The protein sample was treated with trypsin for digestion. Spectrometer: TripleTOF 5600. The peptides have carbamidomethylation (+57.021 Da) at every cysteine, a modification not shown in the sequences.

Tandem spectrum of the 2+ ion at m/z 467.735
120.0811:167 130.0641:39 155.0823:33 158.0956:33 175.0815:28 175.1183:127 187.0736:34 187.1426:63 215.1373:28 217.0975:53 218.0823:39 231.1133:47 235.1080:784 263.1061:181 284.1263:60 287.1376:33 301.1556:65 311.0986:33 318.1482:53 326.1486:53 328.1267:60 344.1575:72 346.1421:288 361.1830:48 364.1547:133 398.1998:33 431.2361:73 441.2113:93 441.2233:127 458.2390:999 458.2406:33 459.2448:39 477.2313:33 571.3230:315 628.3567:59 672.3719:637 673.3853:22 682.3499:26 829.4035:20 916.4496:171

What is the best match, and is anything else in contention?
DFTLPGER
Certainty: near certain

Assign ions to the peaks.
175.12 = y1 | 361.18 = y3 | 458.24 = y4 | 571.32 = y5 | 672.37 = y6 | 263.11 = b2 | 364.15 = b3 | 477.23 = b4 | 158.10 = y1-NH3 | 287.14 = y2-NH3 | 344.16 = y3-NH3 | 441.21 = y4-NH3 | 346.14 = b3-H2O | 235.11 = a2 | 155.08 = int(PG) | 187.07 = int(GE) | 284.13 = int(PGE) | 120.08 = imm F | 459.24 = y4 iso1

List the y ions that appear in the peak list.
y1, y3, y4, y5 and y6.